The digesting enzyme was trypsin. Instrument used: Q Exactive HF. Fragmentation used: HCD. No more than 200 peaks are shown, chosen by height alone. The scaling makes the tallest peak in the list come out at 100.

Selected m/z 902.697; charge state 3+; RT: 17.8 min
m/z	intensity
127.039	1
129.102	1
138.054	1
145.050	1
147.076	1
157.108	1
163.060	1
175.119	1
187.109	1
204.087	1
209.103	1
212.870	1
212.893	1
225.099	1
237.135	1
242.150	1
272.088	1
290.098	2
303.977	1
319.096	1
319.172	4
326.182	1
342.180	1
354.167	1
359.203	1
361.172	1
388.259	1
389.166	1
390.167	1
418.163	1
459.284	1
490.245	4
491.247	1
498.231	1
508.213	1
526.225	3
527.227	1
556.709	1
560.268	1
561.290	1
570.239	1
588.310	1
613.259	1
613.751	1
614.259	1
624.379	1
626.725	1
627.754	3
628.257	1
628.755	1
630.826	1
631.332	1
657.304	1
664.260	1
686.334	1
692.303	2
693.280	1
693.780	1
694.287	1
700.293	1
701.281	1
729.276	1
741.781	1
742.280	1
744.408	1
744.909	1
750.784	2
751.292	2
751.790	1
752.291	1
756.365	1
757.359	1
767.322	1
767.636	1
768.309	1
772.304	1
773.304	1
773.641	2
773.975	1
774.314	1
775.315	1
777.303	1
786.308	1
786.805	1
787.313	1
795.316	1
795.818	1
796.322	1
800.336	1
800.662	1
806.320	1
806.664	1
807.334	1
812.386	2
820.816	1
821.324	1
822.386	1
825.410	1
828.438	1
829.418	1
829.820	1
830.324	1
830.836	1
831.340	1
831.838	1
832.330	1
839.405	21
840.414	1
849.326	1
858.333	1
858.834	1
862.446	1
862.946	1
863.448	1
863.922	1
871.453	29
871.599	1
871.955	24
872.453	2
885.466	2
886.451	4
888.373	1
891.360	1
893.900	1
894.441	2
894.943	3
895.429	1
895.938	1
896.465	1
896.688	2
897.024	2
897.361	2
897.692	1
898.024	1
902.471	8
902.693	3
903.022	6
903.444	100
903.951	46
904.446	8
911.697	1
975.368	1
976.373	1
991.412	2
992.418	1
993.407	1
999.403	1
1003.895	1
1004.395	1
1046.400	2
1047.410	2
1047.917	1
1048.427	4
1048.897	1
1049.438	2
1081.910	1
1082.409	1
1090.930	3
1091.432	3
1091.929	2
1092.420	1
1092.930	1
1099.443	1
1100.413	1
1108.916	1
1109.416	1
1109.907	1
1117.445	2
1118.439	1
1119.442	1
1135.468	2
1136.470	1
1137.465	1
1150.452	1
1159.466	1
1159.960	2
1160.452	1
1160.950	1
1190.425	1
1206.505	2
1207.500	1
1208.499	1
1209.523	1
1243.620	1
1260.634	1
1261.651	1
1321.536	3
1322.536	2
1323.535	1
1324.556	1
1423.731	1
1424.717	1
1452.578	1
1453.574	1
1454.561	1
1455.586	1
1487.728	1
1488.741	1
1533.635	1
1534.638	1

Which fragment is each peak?
175.119 = y1+, 359.203 = y3+, 490.245 = y4+, 692.303 = y6+, 807.334 = y7+, 991.412 = y9+, 1048.427 = y10+, 1135.468 = y11+, 1206.505 = y12+, 1321.536 = y13+, 1452.578 = y14+, 795.316 = y15++, 830.836 = y16++, 1003.895 = y20++, 1047.410 = y21++, 1090.930 = y22++, 1159.466 = y23++, 290.098 = b3+, 389.166 = b4+, 526.225 = b5+, 613.259 = b6+, 700.293 = b7+, 1046.400 = b11+, 1117.445 = b12+, 627.754 = b13++, 693.280 = b14++, 750.784 = b15++, 786.308 = b16++, 829.820 = b17++, 858.333 = b18++, 1108.916 = b23++, 157.108 = y1-H2O+, 342.180 = y3-NH3+, 1081.910 = y22-H2O++, 1150.452 = y23-H2O++, 272.088 = b3-H2O+, 508.213 = b5-H2O+, 741.781 = b15-H2O++, 777.303 = b16-H2O++, 820.816 = b17-H2O++, 849.326 = b18-H2O++, 147.076 = a2+, 361.172 = a4+, 498.231 = a5+, 896.688 = prec-H2O+++, 902.693 = prec+++, 491.247 = y4+ M+1, 527.227 = b5+ M+1, 628.257 = b13++ M+1, 628.755 = b13++ M+2, 693.780 = b14++ M+1, 694.287 = b14++ M+2, 742.280 = b15-H2O++ M+1, 751.292 = b15++ M+1, 751.790 = b15++ M+2, 752.291 = b15++ M+3, 786.805 = b16++ M+1, 787.313 = b16++ M+2, 795.818 = y15++ M+1, 796.322 = y15++ M+2, 821.324 = b17-H2O++ M+1, 830.324 = b17++ M+1, 831.340 = y16++ M+1, 831.838 = y16++ M+2, 858.834 = b18++ M+1, 897.024 = prec-H2O+++ M+1, 897.361 = prec-H2O+++ M+2, 897.692 = prec-H2O+++ M+3, 903.022 = prec+++ M+1, 992.418 = y9+ M+1, 1004.395 = y20++ M+1, 1047.917 = y21++ M+1, 1049.438 = y10+ M+1, 1082.409 = y22-H2O++ M+1, 1091.432 = y22++ M+1, 1091.929 = y22++ M+2, 1109.416 = b23++ M+1, 1118.439 = b12+ M+1, 1119.442 = b12+ M+2, 1136.470 = y11+ M+1, 1137.465 = y11+ M+2, 1159.960 = y23++ M+1, 1160.452 = y23++ M+2, 1160.950 = y23++ M+3, 1207.500 = y12+ M+1, 1208.499 = y12+ M+2, 1322.536 = y13+ M+1, 1323.535 = y13+ M+2, 1453.574 = y14+ M+1

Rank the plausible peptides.
1) SSDVHSSGSSDAHMDASGPSDSDMPSR: near certain

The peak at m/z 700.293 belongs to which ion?
m/z 700.293 is identified as b7+, representing the first 7 residues (SSDVHSS), charge 1+.

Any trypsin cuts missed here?
Missed sites: 0.

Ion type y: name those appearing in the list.
y1, y3, y4, y6, y7, y9, y10, y11, y12, y13, y14, y15, y16, y20, y21, y22 and y23.

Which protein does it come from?
U2 snRNP-associated SURP motif-containing protein (U2SURP, O15042), residues 18 to 44.